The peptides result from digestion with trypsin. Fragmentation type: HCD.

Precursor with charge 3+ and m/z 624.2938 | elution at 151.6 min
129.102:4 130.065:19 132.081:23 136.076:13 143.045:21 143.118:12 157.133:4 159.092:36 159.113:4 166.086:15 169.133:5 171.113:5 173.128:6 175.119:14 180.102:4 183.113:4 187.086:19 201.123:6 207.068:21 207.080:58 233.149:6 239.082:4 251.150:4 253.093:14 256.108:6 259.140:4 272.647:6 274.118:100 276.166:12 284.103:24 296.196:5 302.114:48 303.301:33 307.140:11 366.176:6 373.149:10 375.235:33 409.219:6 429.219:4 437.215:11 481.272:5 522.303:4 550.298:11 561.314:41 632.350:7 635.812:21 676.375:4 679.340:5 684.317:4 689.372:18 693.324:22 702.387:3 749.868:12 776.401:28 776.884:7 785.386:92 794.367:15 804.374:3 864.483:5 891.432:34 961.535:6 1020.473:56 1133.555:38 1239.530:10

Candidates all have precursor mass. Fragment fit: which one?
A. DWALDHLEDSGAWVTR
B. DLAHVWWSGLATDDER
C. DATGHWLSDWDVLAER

A = DWALDHLEDSGAWVTR.

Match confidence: very strong, 99%
Fragment ions: 175.119 is y1 | 276.166 is y2 | 375.235 is y3 | 561.314 is y4 | 632.350 is y5 | 689.372 is y6 | 776.401 is y7 | 891.432 is y8 | 1020.473 is y9 | 1133.555 is y10 | 635.812 is y11^2+ | 693.324 is y12^2+ | 749.868 is y13^2+ | 785.386 is y14^2+ | 302.114 is b2 | 373.149 is b3 | 1239.530 is b11 | 259.140 is y2-NH3 | 272.647 is y4-NH3^2+ | 437.215 is y8-H2O^2+ | 684.317 is y12-H2O^2+ | 284.103 is b2-H2O | 274.118 is a2 | 173.128 is int VT-CO | 183.113 is int VT-H2O | 201.123 is int VT | 251.150 is int HL | 253.093 is int DH | 366.176 is int LDH | 159.092 is immonium W